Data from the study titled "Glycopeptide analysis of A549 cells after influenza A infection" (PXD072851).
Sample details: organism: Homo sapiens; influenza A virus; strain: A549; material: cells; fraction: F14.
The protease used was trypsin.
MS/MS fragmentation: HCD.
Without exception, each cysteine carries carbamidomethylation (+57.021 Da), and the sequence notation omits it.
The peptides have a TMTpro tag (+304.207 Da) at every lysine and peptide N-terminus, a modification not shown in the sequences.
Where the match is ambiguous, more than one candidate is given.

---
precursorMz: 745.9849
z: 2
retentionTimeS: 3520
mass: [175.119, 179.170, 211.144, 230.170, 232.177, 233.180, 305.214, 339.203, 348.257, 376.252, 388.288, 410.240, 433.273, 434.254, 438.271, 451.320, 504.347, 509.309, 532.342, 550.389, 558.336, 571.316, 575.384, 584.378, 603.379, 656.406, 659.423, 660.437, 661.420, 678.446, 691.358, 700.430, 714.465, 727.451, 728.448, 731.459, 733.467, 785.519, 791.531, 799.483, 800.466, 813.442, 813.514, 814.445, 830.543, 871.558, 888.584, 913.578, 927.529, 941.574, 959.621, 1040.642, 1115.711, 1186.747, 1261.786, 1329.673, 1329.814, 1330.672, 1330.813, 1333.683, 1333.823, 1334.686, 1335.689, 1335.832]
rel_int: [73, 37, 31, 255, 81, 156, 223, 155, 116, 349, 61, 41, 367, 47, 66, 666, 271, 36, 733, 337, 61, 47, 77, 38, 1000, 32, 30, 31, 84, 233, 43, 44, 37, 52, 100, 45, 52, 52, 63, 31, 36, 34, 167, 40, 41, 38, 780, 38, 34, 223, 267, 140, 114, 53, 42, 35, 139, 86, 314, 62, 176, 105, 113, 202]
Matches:
* AGVAPLQVK - very high
Mods: only the fixed ones
Calculated mass: 1489.9477 Da
Mass error: +5.0 ppm
Backbone bonds with an ion: 8 of 8
Protein match: Filamin-A (FLNA, P21333)
Residues: 1478-1486
Taxon: Homo sapiens
Neutral mass: 1489.955 Da
Order not fixed by the main ion series: none
Fragment matches: y1 at 451.320, y2 at 550.389, y3 at 678.446, y4 at 791.531, y5 at 888.584, y6 at 959.621, y8 at 1115.711, b1 at 376.252, b2 at 433.273, b3 at 532.342, b4 at 603.379, b5 at 700.430, b6 at 813.514, b7 at 941.574, b8 at 1040.642, y3-H2O at 660.437, y3-NH3 at 661.420, y5-NH3 at 871.558, a1 at 348.257, a3 at 504.347, a4 at 575.384, a6 at 785.519, a7 at 913.578, int. PL at 211.144, int. PLQ at 339.203, int. APLQ at 410.240, int. PLQV at 438.271, intact tag at 305.214